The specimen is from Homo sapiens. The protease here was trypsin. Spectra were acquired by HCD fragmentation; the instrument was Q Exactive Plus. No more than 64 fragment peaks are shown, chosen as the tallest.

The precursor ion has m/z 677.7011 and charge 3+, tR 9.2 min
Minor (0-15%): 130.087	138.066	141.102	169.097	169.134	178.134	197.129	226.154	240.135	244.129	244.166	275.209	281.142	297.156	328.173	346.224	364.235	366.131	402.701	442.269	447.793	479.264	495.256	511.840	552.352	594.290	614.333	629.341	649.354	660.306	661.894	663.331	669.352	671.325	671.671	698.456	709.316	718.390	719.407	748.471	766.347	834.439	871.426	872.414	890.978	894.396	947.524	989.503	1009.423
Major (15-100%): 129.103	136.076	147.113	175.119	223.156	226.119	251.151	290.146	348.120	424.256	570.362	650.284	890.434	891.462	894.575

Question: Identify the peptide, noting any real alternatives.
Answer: HLLDDN[Deamidated]GQDKPVKPPTKK
Assignment confidence: almost certain

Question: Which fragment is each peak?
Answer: {"y1-H2O": 129.10, "y1-NH3": 130.09, "y1": 147.11, "int(PV-CO)": 169.13, "int(PV)": 197.13, "a2": 223.16, "int(KP)": 226.15, "b4++": 240.14, "int(DK)": 244.13, "b2": 251.15, "y2": 275.21, "b3-H2O": 346.22, "b3": 364.24, "int(KPPT)": 424.26, "y8++": 447.79, "b4": 479.26, "y9++": 511.84, "y5-H2O": 552.35, "y5": 570.36, "b5": 594.29, "y12++": 661.89, "y6": 698.46, "b6": 709.32, "y13++": 719.41, "y15++": 834.44, "y16++": 890.98, "b8": 894.40, "y8": 894.58, "y17++": 947.52, "b9": 1009.42}

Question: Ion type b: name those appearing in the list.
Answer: b2, b3, b4, b5, b6, b8 and b9.

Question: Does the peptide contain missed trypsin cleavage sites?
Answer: 1 left uncut: after K17.

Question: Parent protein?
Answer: Calpastatin (CAST, P20810), residues 620 to 637.